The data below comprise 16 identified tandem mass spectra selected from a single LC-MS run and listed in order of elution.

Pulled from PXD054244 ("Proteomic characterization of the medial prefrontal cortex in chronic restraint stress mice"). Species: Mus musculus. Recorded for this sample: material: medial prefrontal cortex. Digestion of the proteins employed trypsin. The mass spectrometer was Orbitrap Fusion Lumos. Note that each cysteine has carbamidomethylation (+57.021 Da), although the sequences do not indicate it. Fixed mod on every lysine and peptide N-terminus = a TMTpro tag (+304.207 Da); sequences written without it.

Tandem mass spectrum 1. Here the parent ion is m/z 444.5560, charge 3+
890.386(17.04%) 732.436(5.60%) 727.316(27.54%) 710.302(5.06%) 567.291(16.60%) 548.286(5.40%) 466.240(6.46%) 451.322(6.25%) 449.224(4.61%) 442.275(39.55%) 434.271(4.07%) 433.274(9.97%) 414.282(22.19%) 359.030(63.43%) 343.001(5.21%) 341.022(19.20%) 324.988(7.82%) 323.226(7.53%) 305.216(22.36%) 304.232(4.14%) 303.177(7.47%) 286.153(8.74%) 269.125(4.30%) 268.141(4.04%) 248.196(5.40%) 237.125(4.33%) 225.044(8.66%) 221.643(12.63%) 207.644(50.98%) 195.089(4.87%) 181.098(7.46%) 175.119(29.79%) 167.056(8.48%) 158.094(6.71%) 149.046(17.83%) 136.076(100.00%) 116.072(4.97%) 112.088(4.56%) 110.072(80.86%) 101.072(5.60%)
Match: HYCTYQR
Match confidence: 0.99
Protein: Rho GTPase-activating protein 26 (Arhgap26, Q6ZQ82); Position in protein: 287-293
Assignments: 136.076 imm Y, 110.072 imm H, 442.275 b1, 175.119 y1, 727.316 y5, 305.216 cleaved tag, 414.282 a1, 890.386 y6, 567.291 y4, 221.643 b1^2, 286.153 y2-NH3, 303.177 y2, 158.094 y1-NH3, 466.240 y3, 101.072 imm Q, 710.302 y5-NH3, 112.088 imm R-NH3

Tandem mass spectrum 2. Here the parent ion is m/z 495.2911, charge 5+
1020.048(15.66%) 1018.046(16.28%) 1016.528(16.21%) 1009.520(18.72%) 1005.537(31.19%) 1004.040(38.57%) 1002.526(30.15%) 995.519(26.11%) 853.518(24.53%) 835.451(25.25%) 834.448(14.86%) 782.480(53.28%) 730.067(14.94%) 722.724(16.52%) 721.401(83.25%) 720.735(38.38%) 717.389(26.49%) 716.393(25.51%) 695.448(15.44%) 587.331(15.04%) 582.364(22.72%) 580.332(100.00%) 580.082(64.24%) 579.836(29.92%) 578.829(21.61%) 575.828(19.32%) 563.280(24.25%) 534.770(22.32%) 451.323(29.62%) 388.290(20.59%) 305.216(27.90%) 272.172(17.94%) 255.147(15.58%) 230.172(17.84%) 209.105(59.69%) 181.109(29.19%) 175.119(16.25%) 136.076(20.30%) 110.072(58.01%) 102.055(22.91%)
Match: GREEYEGPNKKPR
Match confidence: 0.90
Protein: Splicing factor, proline- and glutamine-rich (Sfpq, Q8VIJ6); Position in protein: 686-698
Assignments: 305.216 cleaved tag, 563.280 b7^2, 102.055 imm E, 534.770 b6^2, 136.076 imm Y, 272.172 y2, 175.119 y1, 255.147 y2-NH3

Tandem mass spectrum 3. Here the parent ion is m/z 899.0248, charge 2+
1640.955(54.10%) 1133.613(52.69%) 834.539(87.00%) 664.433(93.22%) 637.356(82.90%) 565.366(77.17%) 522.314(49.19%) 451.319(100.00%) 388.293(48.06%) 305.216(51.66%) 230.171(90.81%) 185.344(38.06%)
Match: TGSSPTQGIVNK
Match confidence: 0.90
Protein: C-Jun-amino-terminal kinase-interacting protein 3 (Mapk8ip3, Q9ESN9); Position in protein: 363-374
Assignments: 451.319 y1, 664.433 y3, 834.539 y5, 637.356 b4, 565.366 y2, 1133.613 b9, 305.216 cleaved tag, 522.314 a3

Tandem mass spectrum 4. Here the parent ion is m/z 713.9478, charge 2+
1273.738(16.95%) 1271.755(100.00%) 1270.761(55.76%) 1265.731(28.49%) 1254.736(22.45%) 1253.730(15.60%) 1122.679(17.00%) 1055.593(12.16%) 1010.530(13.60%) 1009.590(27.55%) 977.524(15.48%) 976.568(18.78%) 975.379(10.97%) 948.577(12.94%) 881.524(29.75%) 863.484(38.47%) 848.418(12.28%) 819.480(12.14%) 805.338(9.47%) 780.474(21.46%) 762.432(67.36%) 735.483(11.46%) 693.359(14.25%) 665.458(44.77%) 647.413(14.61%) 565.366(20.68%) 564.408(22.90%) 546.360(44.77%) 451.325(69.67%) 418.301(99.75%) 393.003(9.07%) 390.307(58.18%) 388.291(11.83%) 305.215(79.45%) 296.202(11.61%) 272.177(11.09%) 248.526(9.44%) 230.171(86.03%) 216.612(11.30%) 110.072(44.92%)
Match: IQTDTLK
Match confidence: 0.99
Protein: Protein GOLM2 (Golm2, Q6P2L7); Position in protein: 335-341
Assignments: 418.301 b1, 305.215 cleaved tag, 451.325 y1, 762.432 b4, 390.307 a1, 546.360 b2, 665.458 y3, 863.484 b5, 881.524 y5, 1009.590 y6, 564.408 y2, 780.474 y4, 976.568 b6, 647.413 b3, 948.577 a6

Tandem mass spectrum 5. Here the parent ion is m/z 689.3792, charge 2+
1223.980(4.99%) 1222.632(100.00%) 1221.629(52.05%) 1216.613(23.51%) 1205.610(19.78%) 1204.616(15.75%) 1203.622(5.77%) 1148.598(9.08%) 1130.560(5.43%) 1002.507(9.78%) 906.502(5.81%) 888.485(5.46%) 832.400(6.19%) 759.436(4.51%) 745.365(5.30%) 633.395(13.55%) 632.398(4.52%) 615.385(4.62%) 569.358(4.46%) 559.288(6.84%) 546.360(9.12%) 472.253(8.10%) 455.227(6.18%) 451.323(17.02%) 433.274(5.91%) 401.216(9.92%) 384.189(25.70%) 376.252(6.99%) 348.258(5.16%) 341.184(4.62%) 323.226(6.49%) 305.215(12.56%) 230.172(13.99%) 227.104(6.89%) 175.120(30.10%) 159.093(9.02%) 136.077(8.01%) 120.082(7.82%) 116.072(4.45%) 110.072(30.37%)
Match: AGLSWSAPER
Match confidence: 0.99
Protein: Bcl-2-related ovarian killer protein (Bok, O35425); Position in protein: 46-55
Assignments: 175.120 y1, 384.189 y3-NH3, 633.395 b4, 305.215 cleaved tag, 401.216 y3, 1002.507 y9, 546.360 b3, 159.093 imm W, 472.253 y4, 376.252 b1, 559.288 y5, 832.400 y7, 455.227 y4-NH3, 433.274 b2, 906.502 b6, 888.485 b6-H2O, 745.365 y6, 348.258 a1, 615.385 b4-H2O

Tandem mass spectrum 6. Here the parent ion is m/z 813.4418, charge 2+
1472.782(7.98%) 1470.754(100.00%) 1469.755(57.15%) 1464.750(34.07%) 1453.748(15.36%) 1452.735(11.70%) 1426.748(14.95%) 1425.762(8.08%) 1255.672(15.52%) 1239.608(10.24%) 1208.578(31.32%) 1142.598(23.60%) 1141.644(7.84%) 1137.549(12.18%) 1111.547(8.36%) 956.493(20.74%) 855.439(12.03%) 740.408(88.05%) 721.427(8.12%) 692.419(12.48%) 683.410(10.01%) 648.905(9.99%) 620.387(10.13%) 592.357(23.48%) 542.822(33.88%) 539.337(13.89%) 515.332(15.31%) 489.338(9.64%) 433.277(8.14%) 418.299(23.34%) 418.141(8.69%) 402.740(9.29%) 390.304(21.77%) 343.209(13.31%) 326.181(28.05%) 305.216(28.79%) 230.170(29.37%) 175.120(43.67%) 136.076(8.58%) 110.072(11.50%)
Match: IAMTTCEQIVR
Match confidence: 0.99
Protein: CCR4-NOT transcription complex subunit 1 (Cnot1, Q6ZQ08); Position in protein: 1414-1424
Assignments: 175.120 y1, 1208.578 y10, 305.216 cleaved tag, 418.299 b1, 390.304 a1, 515.332 y4, 1137.549 y9, 1239.608 b8, 489.338 b2, 418.141 internal CEQ, 1111.547 b7, 721.427 b4
Probably mixed in: KSMEVLSVTDGGSPVPAR (3+), giving 343.209 y3, 740.408 y8, 855.439 y9, 1255.672 y13

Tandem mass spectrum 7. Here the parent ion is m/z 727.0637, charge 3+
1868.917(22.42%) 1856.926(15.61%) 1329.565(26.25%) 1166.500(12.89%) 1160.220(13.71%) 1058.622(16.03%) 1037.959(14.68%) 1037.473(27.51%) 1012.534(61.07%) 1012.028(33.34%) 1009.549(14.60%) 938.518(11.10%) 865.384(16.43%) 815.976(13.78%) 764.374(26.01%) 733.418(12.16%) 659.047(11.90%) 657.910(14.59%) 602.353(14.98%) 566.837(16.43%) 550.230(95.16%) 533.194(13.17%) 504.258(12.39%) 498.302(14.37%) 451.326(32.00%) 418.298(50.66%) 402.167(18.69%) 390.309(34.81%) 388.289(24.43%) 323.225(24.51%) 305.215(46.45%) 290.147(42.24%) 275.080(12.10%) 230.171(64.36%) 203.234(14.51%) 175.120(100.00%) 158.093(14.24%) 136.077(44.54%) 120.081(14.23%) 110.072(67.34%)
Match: LKYEATISDMEDR
Match confidence: 0.99
Protein: Myosin-14 (Myh14, Q6URW6); Position in protein: 1051-1063
Assignments: 175.120 y1, 550.230 y4, 418.298 b1, 305.215 cleaved tag, 136.077 imm Y, 290.147 y2, 390.309 a1, 1329.565 y11, 402.167 y3-NH3, 865.384 y7, 158.093 y1-NH3, 1166.500 y10

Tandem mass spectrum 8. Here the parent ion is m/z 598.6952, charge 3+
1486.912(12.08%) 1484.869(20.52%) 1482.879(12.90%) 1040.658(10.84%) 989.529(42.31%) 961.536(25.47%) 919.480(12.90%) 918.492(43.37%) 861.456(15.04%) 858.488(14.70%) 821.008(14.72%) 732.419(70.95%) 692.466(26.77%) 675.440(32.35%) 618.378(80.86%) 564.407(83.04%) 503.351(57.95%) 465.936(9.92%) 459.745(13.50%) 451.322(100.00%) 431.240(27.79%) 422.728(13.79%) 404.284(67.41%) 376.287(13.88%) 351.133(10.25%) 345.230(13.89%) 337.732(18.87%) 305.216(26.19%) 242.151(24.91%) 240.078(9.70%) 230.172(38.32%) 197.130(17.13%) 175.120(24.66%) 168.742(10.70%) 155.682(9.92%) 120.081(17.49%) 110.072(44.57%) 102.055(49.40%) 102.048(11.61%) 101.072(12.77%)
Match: VVDNEGALQLK
Match confidence: 0.99
Protein: WD repeat-containing protein 13 (Wdr13, Q91V09); Position in protein: 386-396
Assignments: 451.322 y1, 564.407 y2, 618.378 b3, 732.419 b4, 404.284 b1, 503.351 b2, 102.055 imm E, 918.492 b6, 989.529 b7, 675.440 y3-NH3, 692.466 y3, 305.216 cleaved tag, 961.536 a7, 242.151 internal LQ, 861.456 b5, 376.287 a1, 101.072 imm Q

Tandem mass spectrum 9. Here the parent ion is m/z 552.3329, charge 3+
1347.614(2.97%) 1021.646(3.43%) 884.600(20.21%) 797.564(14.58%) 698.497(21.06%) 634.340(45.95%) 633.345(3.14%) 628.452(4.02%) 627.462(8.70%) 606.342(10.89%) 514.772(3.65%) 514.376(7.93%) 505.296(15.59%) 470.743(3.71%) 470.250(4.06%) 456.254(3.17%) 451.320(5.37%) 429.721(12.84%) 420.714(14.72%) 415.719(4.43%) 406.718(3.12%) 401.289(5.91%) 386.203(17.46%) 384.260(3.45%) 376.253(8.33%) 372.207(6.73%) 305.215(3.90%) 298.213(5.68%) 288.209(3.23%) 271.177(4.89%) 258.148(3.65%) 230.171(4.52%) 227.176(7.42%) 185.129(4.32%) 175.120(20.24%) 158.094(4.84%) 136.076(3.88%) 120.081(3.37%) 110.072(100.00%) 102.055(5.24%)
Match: AEEHSVAILLLR
Match confidence: 0.99
Protein: NudC domain-containing protein 1 (Nudcd1, Q6PIP5); Position in protein: 173-184
Assignments: 110.072 imm H, 634.340 b3, 698.497 y6, 175.120 y1, 884.600 y8, 386.203 b4^2, 505.296 b2, 420.714 b5-H2O^2, 797.564 y7, 429.721 b5^2, 606.342 a3, 627.462 y5, 376.253 b1, 514.376 y4, 227.176 internal IL, 401.289 y3, 298.213 internal AIL, 102.055 imm E, 271.177 y2-NH3, 158.094 y1-NH3, 185.129 internal AI, 470.250 b6-H2O^2, 305.215 cleaved tag, 258.148 internal SVA, 514.772 b7^2, 384.260 y3-NH3, 1021.646 y9, 288.209 y2

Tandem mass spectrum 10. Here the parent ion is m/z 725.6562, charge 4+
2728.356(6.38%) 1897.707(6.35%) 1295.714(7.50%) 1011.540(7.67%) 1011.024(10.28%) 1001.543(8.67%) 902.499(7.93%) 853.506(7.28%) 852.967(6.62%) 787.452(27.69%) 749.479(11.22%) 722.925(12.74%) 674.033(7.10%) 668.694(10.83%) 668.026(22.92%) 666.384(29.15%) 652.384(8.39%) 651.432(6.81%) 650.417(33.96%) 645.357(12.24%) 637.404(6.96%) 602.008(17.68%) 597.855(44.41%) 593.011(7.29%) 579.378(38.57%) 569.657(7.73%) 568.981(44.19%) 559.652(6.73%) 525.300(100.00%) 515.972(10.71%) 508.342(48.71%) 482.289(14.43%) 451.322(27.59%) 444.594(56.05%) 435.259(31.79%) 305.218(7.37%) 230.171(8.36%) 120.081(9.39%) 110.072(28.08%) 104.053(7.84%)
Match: DLNKDHIEMVESMVAAGK
Match confidence: 0.99
Protein: Adenosine 5'-monophosphoramidase HINT3 (Hint3, Q9CPS6); Position in protein: 81-98
Assignments: 525.300 b8^3, 444.594 b6^3, 508.342 y2, 597.855 b5^2, 568.981 b9^3, 579.378 y3, 650.417 y4, 666.384 b6^2, 110.072 imm H, 787.452 b8^2, 451.322 y1, 602.008 b10^3, 482.289 b7^3, 722.925 b7^2, 749.479 y5, 1001.543 b12-H2O^2, 902.499 b10^2, 104.053 imm M, 305.218 cleaved tag, 674.033 b12^3, 852.967 b9^2

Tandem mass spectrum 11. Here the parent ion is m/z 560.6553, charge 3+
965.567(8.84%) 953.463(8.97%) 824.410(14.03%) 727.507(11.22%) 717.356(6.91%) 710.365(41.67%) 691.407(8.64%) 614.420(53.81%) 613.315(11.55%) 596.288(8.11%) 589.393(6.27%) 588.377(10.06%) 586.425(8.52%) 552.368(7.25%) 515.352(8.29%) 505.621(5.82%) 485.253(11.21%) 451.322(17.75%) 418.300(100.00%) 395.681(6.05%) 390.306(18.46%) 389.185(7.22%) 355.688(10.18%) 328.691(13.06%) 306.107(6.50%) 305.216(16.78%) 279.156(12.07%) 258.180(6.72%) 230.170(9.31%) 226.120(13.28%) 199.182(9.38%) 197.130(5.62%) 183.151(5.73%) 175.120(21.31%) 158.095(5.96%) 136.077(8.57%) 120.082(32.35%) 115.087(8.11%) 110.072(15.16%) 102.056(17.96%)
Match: IPVIENPQYFR
Match confidence: 0.99
Protein: NT-3 growth factor receptor (Ntrk3, Q6VNS1); Position in protein: 508-518
Assignments: 418.300 b1, 614.420 b3, 710.365 y5, 120.082 imm F, 175.120 y1, 390.306 a1, 102.056 imm E, 305.216 cleaved tag, 824.410 y6, 226.120 internal PQ, 613.315 y4, 727.507 b4, 485.253 y3, 355.688 y5^2, 136.077 imm Y, 586.425 a3, 515.352 b2, 596.288 y4-NH3, 389.185 internal PQY, 158.095 y1-NH3, 197.130 internal PV

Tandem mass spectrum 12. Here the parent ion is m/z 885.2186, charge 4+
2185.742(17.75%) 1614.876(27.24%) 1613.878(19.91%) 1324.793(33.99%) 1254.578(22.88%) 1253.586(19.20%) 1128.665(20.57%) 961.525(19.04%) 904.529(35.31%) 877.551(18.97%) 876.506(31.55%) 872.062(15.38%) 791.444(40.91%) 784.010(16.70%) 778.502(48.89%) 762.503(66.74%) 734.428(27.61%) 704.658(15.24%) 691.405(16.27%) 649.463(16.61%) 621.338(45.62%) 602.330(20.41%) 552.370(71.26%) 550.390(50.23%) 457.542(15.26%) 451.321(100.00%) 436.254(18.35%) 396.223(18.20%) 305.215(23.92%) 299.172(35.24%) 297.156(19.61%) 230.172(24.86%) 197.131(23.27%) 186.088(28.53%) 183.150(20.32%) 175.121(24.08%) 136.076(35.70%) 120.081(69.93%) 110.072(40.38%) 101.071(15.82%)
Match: MGQLGLGNQTDAVPSPAQIMYNGQPITK
Match confidence: 0.90
Protein: Protein RCC2 (Rcc2, Q8BK67); Position in protein: 229-256
Assignments: 451.321 y1, 552.370 y2, 762.503 y4, 621.338 b3, 791.444 b5, 136.076 imm Y, 904.529 b6, 299.172 internal GQL, 734.428 b4, 305.215 cleaved tag, 297.156 internal PAQ, 436.254 b1, 396.223 internal GQPI, 101.071 imm Q

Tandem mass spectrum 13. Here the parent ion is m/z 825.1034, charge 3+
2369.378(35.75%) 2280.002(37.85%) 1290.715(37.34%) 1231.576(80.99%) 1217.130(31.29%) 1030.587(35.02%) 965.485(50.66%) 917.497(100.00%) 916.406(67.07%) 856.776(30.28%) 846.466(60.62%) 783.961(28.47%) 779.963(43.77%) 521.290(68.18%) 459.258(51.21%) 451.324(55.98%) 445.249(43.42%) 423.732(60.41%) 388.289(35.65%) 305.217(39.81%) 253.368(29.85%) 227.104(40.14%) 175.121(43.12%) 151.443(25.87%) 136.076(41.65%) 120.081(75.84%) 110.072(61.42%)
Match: DTPLDAIVIHEVYEEGAAAR
Match confidence: 0.90
Protein: InaD-like protein (Patj, Q63ZW7); Position in protein: 1491-1510
Assignments: 917.497 b6, 1231.576 y11, 521.290 b2, 110.072 imm H, 846.466 b5, 965.485 y9, 445.249 y5, 175.121 y1, 136.076 imm Y, 305.217 cleaved tag, 1030.587 b7

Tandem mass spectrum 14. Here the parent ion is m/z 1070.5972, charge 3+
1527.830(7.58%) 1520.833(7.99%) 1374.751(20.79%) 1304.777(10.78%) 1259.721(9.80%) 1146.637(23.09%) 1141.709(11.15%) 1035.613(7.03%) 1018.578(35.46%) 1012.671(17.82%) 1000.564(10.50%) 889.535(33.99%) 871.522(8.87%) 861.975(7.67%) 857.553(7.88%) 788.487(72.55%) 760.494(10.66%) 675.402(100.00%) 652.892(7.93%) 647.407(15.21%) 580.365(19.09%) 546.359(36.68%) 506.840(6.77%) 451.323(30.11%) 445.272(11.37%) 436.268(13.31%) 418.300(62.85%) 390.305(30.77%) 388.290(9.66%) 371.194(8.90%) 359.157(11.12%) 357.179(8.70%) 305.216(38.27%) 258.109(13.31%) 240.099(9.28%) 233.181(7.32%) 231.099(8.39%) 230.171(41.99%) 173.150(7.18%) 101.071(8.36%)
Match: IQEITEQLDITTSEYEKEK
Match confidence: 0.99
Protein: 60 kDa heat shock protein, mitochondrial (Hspd1, P63038); Position in protein: 371-389
Assignments: 675.402 b3, 788.487 b4, 418.300 b1, 305.216 cleaved tag, 546.359 b2, 1018.578 b6, 889.535 b5, 390.305 a1, 451.323 y1, 1146.637 b7, 1374.751 b9, 580.365 y2, 1012.671 y3, 647.407 a3, 258.109 internal QE, 1141.709 y4, 359.157 internal TEQ, 1304.777 y5, 760.494 a4, 1000.564 b6-H2O, 1259.721 b8, 240.099 internal QE-H2O, 371.194 internal QEI, 871.522 b5-H2O, 357.179 internal QLD, 231.099 internal TE, 101.071 imm Q, 652.892 y5^2, 861.975 y9^2, 506.840 y3^2

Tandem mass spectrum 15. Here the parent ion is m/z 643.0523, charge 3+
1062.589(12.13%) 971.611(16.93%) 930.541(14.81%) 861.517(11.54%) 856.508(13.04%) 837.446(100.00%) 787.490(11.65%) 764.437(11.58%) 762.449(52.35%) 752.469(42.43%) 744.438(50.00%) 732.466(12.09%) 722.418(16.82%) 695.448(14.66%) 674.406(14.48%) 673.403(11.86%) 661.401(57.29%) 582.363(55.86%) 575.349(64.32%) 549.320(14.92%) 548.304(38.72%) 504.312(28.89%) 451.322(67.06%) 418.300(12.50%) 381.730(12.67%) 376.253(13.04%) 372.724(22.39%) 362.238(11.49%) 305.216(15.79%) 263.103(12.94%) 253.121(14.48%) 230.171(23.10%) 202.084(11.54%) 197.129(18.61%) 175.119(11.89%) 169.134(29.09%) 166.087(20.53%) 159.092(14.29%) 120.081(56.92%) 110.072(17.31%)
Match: GWLTVSNIGIMK
Match confidence: 0.99
Protein: Dynamin-3 (Dnm3, Q8BZ98); Position in protein: 520-531
Assignments: 451.322 y1, 661.401 b3, 582.363 y2, 762.449 b4, 744.438 b4-H2O, 752.469 y4, 305.216 cleaved tag, 930.541 b6-H2O, 695.448 y3, 159.092 imm W, 1062.589 b7, 202.084 internal SN, 861.517 b5, 362.238 b1

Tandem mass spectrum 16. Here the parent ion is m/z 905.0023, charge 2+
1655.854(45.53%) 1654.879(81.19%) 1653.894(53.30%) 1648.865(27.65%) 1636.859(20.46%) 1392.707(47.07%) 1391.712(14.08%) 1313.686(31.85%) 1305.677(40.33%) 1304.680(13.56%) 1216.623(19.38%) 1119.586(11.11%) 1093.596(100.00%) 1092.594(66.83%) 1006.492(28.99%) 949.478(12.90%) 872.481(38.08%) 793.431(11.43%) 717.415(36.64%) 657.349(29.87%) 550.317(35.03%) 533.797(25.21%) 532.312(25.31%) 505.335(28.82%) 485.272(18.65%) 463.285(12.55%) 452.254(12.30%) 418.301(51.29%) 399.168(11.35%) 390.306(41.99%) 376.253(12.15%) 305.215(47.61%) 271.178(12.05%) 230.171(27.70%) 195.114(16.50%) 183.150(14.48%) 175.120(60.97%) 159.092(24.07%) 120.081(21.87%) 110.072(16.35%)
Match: ISPDWISSMSIIR
Match confidence: 0.90
Protein: WD repeat-containing protein 7 (Wdr7, Q920I9); Position in protein: 156-168
Assignments: 1092.594 y9, 175.120 y1, 418.301 b1, 305.215 cleaved tag, 390.306 a1, 717.415 b4, 505.335 b2, 159.092 imm W, 1391.712 y12, 1304.680 y11, 271.178 y2-NH3, 793.431 y7, 399.168 internal PDW